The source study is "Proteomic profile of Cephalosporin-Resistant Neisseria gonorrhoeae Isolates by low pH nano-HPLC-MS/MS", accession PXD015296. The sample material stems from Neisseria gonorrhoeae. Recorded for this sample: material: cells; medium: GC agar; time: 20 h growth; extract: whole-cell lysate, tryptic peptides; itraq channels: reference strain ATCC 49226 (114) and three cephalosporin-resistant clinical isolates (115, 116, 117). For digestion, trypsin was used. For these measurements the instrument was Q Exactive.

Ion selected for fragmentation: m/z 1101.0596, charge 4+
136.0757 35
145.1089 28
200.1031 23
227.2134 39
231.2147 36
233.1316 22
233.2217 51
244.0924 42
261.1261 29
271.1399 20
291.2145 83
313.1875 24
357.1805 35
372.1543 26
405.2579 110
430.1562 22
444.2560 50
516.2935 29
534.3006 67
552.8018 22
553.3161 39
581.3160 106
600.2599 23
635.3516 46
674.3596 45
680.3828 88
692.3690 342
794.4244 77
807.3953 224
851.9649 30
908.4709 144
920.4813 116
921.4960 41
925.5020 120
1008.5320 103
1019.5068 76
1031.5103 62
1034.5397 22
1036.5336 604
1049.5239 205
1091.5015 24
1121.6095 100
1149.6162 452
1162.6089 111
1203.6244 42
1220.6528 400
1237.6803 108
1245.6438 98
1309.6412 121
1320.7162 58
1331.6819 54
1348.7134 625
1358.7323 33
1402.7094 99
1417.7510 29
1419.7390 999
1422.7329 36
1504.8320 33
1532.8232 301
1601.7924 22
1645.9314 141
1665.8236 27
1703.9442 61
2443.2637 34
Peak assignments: 291.21 -> y1 +K(itraq4) | 405.26 -> y2 +N | 534.30 -> y3 +E | 635.35 -> y4 +T | 692.37 -> y5 +G | 807.40 -> y6 +D | 920.48 -> y7 +L | 1049.52 -> y8 +E | 1162.61 -> y9 +I | 1309.64 -> y10 +M(ox) | 1422.73 -> y11 +I | 1665.82 -> y13 +DQ | 444.26 -> b3 +(itraq4)-AVE | 581.32 -> b4 +H | 680.38 -> b5 +V | 794.42 -> b6 +N | 908.47 -> b7 +N | 1036.53 -> b8 +Q | 1149.62 -> b9 +I | 1220.65 -> b10 +A | 1348.71 -> b11 +Q | 1419.74 -> b12 +A | 1532.82 -> b13 +L | 1645.93 -> b14 +I | 851.96 -> b15(2+) +G | 516.29 -> y3-18 | 674.36 -> y5-18 | 1031.51 -> y8-18 | 1245.64 -> y10-64 | 1358.73 -> y11-64 | 1019.51 -> b8-17 | 1203.62 -> b10-17 | 1331.68 -> b11-17 | 1402.71 -> b12-17 | 2443.26 -> b22-17 | 1008.53 -> a8 | 1320.72 -> a11 | 1504.83 -> a13 | 200.10 -> internal AQ | 233.13 -> internal IM(ox)-28 | 244.09 -> internal NE | 261.13 -> internal IM(ox) | 271.14 -> internal AQA | 313.19 -> internal QIA | 372.15 -> internal NEQ | 430.16 -> internal DANE | 136.08 -> immonium Y | 145.11 -> cleaved tag
Putative IDs: {"(itraq4)-AVEHVNNQIAQALIGIDANEQSYIDQIM(ox)IELDGTENK(itraq4)": "very high, 99%"}
Modifications: an iTRAQ 4-plex tag on the N-terminus, oxidation on M28 and an iTRAQ 4-plex tag on K37; Mass error: +1.0 ppm; From protein: Enolase (eno, Q5F8Z2); Organism: Neisseria gonorrhoeae; Observed mass: 4400.209 Da